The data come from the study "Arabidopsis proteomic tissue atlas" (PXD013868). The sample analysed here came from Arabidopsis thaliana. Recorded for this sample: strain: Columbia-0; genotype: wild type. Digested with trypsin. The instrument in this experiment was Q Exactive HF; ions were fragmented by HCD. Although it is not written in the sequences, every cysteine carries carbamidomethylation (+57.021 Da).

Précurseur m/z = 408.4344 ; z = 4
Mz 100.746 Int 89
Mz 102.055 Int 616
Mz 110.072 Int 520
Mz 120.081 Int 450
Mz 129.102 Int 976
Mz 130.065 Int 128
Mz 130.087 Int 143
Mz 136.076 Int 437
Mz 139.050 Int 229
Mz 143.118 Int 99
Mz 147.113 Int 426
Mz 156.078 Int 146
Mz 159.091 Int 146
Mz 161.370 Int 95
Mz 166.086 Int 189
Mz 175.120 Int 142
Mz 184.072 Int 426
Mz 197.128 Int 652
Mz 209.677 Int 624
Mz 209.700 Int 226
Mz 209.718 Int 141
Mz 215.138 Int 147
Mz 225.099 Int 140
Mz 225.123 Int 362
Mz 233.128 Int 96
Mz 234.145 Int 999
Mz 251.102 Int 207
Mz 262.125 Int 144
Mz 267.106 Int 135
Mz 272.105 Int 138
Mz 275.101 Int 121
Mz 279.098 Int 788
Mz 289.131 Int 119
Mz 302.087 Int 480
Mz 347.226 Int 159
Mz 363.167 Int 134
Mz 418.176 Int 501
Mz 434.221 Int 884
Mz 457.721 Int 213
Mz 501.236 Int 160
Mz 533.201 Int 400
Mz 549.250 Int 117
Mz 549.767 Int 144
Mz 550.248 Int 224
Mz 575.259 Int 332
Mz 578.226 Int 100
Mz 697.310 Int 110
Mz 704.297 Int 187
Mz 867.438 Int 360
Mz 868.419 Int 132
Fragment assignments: {"y(1) +K": 147.113, "y(2) +S": 234.145, "y(3) +I": 347.226, "y(7)^2+": 457.721, "y(8)^2+ +S": 501.236, "y(9)^2+ +P": 549.767, "b(2) +CK": 289.131, "b(3) +E": 418.176, "b(4) +D": 533.201, "b(4)^2+": 267.106, "b(9)^2+": 578.226, "y(1)-18": 129.102, "y(1)-17": 130.087, "b(2)-17": 272.105, "immonium E": 102.055, "immonium H": 110.072, "immonium W": 159.091}
Best hit: CKEDPSHWDEISK
Conf.: 99%
Lower-ranked matches: none
Precursor mass error: -0.5 ppm | Backbone bonds with an ion: 9 of 12 | Order not shown by the fragments: C1-K2, H7-D9